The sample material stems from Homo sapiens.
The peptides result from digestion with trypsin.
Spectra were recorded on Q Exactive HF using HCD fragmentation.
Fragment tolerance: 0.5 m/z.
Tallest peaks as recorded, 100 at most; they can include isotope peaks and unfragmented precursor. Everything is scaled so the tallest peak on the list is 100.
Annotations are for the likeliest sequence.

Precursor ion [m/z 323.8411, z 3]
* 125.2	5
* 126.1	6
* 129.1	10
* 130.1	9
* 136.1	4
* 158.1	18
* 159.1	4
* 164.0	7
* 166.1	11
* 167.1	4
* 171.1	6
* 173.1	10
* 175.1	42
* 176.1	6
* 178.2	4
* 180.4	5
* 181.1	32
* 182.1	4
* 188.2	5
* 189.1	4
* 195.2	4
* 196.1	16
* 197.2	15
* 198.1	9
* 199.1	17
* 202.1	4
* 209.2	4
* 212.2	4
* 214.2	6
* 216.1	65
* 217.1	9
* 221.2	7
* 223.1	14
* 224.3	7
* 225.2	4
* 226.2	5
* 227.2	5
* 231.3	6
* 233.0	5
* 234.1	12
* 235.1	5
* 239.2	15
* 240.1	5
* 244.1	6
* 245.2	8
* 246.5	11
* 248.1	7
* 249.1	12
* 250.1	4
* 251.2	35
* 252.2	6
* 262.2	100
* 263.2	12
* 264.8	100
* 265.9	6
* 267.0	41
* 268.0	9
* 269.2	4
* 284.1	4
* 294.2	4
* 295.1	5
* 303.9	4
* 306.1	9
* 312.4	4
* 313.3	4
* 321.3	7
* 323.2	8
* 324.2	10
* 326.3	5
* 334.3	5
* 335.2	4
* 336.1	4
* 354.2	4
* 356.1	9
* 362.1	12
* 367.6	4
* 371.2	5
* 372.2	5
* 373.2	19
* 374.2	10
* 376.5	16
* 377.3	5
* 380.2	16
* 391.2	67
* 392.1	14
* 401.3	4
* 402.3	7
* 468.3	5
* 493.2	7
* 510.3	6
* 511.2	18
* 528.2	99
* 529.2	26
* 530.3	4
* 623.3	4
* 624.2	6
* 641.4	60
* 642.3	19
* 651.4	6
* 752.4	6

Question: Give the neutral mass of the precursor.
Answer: Subtract 1.00728 from the m/z and multiply the result by 3: 968.501 Da.

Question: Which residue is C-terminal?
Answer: It is arginine (R).

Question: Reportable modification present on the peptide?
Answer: Modifications to report: none.

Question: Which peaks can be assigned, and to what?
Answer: y1 +R at 175.1; y2 +S at 262.2; y3 +E at 391.2; y3(2+) at 196.1; y4 +H at 528.2; y4(2+) at 264.8; y5 +L at 641.4; y1-17 at 158.1; y2-18 at 244.1; y2-17 at 245.2; y3-18 at 373.2; y4-17 at 511.2; a2 at 173.1; y3 13C at 392.1; y4 13C at 529.2; y5 13C at 642.3

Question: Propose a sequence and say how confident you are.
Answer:
  LSQLHESR, very high

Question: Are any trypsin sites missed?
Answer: No.

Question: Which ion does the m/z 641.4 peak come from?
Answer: At m/z 641.4: y5, corresponding to the last 5 residues (LHESR), charge 1+.